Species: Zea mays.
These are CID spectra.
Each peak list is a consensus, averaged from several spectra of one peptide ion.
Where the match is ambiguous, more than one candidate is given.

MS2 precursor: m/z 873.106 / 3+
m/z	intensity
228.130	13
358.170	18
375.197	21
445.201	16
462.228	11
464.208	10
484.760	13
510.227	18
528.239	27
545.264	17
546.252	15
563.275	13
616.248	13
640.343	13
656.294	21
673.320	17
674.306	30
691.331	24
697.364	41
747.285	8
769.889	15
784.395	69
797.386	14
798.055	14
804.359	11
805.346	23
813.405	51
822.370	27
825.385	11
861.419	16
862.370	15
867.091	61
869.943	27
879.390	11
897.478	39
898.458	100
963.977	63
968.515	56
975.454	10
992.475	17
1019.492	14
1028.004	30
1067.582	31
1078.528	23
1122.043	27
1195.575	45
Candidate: QVFSTQMGLSDQDIVALSGGHTLGR
Conf.: 99%
Runners-up: none
Molecular formula: C111H181N33O38S
Matched intensity: 89%
Cleavages seen: 15 of 24
Annotation:
- 228.13: b2
- 358.17: b3-NH3
- 375.20: b3
- 445.20: b4-NH3
- 462.23: b4
- 464.21: internal-FSTQ
- 484.76: y10²⁺
- 545.26: b5-H2O
- 546.25: b5-NH3
- 563.28: b5
- 640.34: y6
- 673.32: b6-H2O
- 674.31: b6-NH3
- 691.33: b6
- 697.36: y7
- 769.89: y15²⁺
- 784.40: y8
- 797.39: y23³⁺
- 804.36: b7-H2O
- 805.35: b7-NH3
- 813.41: y16²⁺
- 822.37: b7
- 862.37: b8-NH3
- 867.09: p-H2O³⁺
- 869.94: y17²⁺
- 879.39: b8
- 897.48: y9
- 898.46: y18²⁺
- 963.98: y19²⁺
- 968.52: y10
- 975.45: b9-NH3
- 992.48: b9
- 1019.49: y20-NH3²⁺
- 1028.00: y20²⁺
- 1067.58: y11
- 1078.53: y21²⁺
- 1122.04: y22²⁺
- 1195.58: y23²⁺